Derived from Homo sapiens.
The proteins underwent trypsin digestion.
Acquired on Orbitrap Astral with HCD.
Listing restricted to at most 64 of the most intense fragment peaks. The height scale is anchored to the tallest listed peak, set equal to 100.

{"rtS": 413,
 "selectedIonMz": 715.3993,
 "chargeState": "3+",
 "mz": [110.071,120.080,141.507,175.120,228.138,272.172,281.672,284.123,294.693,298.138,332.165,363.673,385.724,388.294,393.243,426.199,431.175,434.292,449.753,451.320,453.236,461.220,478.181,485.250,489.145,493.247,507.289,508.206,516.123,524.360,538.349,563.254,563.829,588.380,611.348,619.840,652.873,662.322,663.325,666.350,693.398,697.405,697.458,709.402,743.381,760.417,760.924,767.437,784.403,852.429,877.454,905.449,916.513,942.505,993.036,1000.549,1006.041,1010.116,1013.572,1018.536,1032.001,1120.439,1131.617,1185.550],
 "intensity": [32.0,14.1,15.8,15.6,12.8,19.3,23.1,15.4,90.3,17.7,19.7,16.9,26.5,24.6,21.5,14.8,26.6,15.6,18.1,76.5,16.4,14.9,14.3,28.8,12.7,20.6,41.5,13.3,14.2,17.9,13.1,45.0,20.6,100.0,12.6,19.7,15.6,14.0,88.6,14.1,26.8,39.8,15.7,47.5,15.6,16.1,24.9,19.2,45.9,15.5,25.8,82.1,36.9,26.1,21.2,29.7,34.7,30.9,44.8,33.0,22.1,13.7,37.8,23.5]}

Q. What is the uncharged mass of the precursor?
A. The value is 2143.176 Da, the product of (m/z − 1.00728) and 3.

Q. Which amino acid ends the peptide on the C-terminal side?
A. Residue: lysine (K).

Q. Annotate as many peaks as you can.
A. 451.320 is y1, 588.380 is y2, 294.693 is y2^2, 916.513 is y5, 1013.572 is y6, 507.289 is y6^2, 563.829 is y7^2, 663.325 is b4, 905.449 is b6, 1018.536 is b7, 1131.617 is b8, 434.292 is y1-17, 385.724 is y4-17^2, 449.753 is y5-18^2, 877.454 is a6, 709.402 is prec-18^3, 298.138 is internal-PEA, 426.199 is internal-PEAQ, 563.254 is internal-PEAQH, 110.071 is imm(H)

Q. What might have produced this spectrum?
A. (tmtpro)-GADDIELLPEAQHK(tmtpro) - 99%

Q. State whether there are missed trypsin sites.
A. None.